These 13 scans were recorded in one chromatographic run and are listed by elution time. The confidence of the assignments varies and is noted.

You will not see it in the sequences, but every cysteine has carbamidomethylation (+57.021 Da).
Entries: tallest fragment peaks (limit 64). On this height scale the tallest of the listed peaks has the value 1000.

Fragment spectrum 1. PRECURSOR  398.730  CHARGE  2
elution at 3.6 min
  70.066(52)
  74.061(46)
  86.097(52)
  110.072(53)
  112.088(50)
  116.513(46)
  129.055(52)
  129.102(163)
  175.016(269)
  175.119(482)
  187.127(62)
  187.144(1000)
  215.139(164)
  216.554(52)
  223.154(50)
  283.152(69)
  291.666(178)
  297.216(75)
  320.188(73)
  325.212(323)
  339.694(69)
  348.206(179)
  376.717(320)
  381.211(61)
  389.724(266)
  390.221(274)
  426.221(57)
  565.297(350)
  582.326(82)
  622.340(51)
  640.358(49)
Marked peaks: [(74.061, "a1"), (86.097, "immonium L/I"), (110.072, "immonium H"), (112.088, "immonium R-NH3"), (175.119, "y1"), (187.144, "a2"), (215.139, "b2"), (283.152, "y5-NH3++"), (291.666, "y5++"), (339.694, "y6-NH3++"), (348.206, "y6++"), (389.724, "prec-H2O++"), (390.221, "prec-NH3++"), (565.297, "y5-NH3"), (582.326, "y5"), (622.340, "b6")]
Likeliest peptide: TLGGHRR
Conf.: very weak

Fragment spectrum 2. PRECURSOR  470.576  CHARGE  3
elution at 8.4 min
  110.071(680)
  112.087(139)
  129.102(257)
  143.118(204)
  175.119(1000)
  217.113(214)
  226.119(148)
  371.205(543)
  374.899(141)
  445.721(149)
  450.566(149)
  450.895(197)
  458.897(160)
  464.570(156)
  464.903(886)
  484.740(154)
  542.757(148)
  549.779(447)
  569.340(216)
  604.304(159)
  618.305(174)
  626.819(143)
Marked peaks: [(110.071, "immonium H"), (112.087, "immonium R-NH3"), (143.118, "a2"), (175.119, "y1"), (445.721, "b7++"), (464.570, "prec-H2O+++"), (464.903, "prec-NH3+++"), (484.740, "y7++"), (549.779, "b9++"), (618.305, "b10++")]
Likeliest peptide: GLRDRYEAHHR
Conf.: weak

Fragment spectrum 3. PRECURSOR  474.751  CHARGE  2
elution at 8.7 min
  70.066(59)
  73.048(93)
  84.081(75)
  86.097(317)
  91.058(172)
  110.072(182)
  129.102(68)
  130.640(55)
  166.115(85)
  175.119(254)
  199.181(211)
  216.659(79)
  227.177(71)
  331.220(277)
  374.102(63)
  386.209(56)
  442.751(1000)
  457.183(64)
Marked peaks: [(86.097, "immonium L/I"), (175.119, "y1"), (199.181, "a2"), (227.177, "b2"), (331.220, "y2"), (442.751, "prec-CH4SO++")]
Likeliest peptide: IIEM(ox)DRR
Conf.: weak

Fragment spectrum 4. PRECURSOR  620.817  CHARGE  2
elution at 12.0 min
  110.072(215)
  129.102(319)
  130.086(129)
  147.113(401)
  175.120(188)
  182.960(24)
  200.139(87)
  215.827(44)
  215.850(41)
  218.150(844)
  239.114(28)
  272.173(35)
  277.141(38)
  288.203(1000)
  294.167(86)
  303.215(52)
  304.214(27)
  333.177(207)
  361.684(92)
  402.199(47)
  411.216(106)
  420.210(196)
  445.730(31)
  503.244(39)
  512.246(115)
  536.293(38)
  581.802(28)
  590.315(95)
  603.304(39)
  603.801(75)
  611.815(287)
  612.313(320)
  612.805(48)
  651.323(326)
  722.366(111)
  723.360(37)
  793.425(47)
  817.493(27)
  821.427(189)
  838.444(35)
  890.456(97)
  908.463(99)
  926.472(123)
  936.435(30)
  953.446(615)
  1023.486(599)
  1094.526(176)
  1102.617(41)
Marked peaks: -
Likeliest peptide: unknown

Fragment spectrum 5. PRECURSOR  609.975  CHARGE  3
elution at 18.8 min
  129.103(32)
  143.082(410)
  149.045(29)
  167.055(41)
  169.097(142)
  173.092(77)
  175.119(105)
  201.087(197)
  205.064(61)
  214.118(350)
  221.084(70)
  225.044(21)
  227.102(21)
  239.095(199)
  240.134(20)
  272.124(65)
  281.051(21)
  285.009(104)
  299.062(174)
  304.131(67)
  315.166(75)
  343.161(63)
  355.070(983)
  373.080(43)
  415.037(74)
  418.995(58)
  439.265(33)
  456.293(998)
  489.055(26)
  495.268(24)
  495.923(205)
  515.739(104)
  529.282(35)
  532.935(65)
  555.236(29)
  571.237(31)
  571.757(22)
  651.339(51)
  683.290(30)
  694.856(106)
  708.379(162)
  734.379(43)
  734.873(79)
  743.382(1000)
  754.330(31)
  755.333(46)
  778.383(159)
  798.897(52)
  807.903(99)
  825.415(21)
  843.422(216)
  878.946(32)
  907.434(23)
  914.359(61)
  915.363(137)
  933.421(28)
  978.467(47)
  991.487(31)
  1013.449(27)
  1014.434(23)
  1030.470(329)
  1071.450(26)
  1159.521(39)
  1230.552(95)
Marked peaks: -
Likeliest peptide: no peptide assigned
Some peaks fit a peptide that may have been co-isolated: M(ox)GVCAQCYGR (2+, m/z 609.25): y1 175.119, b2 205.064, b3 304.131, y4 555.236, y5 683.290, y6 754.330, y7 914.359

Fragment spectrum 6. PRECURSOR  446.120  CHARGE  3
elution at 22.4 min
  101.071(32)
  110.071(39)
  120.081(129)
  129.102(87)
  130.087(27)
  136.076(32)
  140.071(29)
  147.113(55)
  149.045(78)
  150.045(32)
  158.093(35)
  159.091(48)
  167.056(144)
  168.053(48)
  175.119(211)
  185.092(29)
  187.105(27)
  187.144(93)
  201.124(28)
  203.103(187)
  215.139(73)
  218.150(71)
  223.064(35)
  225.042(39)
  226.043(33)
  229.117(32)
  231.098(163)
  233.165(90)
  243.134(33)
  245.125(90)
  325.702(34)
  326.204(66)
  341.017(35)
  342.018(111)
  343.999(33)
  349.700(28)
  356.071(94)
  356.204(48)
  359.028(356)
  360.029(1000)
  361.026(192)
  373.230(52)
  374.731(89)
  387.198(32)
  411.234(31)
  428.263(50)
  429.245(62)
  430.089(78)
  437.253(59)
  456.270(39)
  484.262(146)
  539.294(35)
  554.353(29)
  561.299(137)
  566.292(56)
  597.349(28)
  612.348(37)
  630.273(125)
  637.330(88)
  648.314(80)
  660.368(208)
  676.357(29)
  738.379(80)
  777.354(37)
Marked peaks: -
Likeliest peptide: unidentified

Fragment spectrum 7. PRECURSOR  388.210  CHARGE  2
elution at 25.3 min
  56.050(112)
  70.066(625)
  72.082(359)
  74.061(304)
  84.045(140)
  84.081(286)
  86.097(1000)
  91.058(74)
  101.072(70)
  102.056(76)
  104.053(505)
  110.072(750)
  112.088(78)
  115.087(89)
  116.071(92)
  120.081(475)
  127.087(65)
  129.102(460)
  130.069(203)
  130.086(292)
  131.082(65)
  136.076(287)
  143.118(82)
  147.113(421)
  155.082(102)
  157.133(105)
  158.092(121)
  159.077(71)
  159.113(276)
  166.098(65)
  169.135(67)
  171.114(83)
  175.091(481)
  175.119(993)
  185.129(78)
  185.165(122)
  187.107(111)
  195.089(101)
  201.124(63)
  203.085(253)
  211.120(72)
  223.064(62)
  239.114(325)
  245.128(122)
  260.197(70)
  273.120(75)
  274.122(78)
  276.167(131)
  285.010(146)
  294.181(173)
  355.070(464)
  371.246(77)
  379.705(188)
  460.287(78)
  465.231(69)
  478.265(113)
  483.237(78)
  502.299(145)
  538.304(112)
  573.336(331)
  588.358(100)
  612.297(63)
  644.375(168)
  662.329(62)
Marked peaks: [(72.082, "immonium V"), (86.097, "immonium L/I"), (104.053, "immonium M"), (112.088, "immonium R-NH3"), (158.092, "y1-NH3"), (175.091, "a2"), (175.119, "y1"), (203.085, "b2"), (273.120, "y2-NH3"), (274.122, "b3"), (502.299, "y4"), (573.336, "y5"), (644.375, "y6")]
Likeliest peptide: MAALVDR
Conf.: very weak

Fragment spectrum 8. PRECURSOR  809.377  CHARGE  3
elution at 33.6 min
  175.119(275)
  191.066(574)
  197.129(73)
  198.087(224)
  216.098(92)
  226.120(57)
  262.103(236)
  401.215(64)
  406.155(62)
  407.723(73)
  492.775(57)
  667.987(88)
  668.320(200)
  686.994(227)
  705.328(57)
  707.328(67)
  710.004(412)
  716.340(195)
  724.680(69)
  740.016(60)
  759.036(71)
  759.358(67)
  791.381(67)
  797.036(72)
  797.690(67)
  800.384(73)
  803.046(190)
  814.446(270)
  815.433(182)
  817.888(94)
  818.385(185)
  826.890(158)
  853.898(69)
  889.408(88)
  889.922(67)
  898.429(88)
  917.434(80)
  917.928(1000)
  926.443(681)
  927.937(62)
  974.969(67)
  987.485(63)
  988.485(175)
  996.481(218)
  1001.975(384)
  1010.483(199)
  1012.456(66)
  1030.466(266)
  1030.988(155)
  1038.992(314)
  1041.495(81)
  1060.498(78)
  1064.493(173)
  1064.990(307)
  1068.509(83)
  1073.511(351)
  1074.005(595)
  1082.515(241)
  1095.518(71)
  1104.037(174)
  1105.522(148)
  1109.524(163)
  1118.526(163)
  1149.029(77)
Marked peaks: -
Likeliest peptide: unassigned

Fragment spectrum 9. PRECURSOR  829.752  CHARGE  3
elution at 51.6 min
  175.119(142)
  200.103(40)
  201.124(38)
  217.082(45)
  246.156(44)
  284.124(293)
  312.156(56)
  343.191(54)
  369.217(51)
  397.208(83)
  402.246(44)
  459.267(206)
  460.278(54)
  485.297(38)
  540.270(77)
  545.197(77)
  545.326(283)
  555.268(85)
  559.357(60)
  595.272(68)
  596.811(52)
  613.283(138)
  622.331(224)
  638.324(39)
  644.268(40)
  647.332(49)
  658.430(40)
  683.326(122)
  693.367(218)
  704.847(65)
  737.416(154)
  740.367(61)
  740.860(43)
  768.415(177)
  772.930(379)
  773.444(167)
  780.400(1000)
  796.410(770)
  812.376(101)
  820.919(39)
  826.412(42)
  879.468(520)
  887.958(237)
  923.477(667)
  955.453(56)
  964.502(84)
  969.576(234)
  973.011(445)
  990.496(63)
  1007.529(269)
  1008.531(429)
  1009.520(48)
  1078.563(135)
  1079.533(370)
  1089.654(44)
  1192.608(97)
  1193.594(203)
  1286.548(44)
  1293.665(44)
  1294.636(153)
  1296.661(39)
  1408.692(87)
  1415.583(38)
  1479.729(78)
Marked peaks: -
Likeliest peptide: no reliable match
Some peaks fit a peptide that may have been co-isolated: YYRETIEESDETPVDVVATLR (3+, m/z 829.07): y1 175.119, y5 559.357, b6 826.412, b7 955.453, y9 969.576, b10 1286.548

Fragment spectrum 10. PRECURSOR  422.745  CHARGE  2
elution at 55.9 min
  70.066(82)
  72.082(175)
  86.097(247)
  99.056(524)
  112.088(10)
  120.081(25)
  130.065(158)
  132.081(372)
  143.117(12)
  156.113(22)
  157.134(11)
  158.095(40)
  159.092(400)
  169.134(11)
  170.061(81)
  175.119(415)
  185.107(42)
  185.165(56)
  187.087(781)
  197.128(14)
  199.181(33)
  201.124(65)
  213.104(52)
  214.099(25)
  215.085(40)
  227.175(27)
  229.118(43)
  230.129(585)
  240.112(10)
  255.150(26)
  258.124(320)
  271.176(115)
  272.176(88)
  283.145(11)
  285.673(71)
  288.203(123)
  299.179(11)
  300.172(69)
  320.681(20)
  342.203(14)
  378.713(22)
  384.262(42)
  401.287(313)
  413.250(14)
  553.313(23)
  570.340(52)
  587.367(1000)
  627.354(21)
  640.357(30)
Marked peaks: -
Likeliest peptide: not identified

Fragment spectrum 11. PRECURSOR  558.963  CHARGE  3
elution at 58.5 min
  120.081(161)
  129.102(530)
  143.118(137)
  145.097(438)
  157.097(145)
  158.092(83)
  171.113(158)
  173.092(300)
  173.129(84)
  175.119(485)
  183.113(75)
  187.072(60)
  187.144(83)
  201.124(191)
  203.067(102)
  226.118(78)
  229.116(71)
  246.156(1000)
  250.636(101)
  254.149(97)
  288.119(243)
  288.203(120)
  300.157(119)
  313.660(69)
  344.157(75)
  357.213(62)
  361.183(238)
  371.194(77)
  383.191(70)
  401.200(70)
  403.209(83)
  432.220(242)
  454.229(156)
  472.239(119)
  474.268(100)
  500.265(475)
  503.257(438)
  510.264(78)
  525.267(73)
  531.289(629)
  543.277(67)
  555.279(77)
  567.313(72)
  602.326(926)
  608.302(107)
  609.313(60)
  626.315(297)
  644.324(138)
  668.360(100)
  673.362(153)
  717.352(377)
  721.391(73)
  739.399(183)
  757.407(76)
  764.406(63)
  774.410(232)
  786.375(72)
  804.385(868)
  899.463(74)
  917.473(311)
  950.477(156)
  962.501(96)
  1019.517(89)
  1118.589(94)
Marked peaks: -
Likeliest peptide: none found

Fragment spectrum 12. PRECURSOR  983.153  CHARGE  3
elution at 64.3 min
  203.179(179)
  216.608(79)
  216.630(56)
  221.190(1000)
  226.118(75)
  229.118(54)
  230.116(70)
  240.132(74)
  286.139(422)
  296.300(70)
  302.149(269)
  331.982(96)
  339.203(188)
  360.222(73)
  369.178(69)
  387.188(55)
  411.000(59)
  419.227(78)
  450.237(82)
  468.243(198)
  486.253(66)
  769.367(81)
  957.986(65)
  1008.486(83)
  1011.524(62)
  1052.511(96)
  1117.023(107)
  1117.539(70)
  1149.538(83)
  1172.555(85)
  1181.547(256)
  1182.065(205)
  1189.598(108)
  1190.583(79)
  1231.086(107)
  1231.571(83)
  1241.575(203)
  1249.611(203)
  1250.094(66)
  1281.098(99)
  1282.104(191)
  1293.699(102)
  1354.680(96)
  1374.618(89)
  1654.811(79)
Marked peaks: -
Likeliest peptide: unassigned

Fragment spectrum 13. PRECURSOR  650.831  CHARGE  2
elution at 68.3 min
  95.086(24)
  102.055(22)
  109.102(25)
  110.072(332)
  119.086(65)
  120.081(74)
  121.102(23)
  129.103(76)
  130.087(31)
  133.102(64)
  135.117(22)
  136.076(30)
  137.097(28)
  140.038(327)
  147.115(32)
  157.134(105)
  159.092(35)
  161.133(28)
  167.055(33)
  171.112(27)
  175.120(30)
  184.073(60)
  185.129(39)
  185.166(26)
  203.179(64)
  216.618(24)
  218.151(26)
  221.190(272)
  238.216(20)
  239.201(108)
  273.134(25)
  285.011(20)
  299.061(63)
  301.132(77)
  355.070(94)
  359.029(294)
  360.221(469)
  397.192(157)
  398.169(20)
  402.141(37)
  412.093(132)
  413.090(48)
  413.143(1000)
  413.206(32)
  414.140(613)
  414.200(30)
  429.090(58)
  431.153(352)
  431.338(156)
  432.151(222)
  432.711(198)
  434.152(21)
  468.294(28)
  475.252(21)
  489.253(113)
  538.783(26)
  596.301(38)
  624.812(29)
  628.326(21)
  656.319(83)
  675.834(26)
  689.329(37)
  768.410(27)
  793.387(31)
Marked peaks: -
Likeliest peptide: none found

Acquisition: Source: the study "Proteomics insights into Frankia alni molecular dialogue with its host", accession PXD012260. Sample: Frankia alni ACN14a. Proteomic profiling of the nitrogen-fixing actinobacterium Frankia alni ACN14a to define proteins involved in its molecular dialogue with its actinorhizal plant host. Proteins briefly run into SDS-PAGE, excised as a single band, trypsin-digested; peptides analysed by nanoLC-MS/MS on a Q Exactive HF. Sample details: strain: ACN14a. Protease for the digest: trypsin.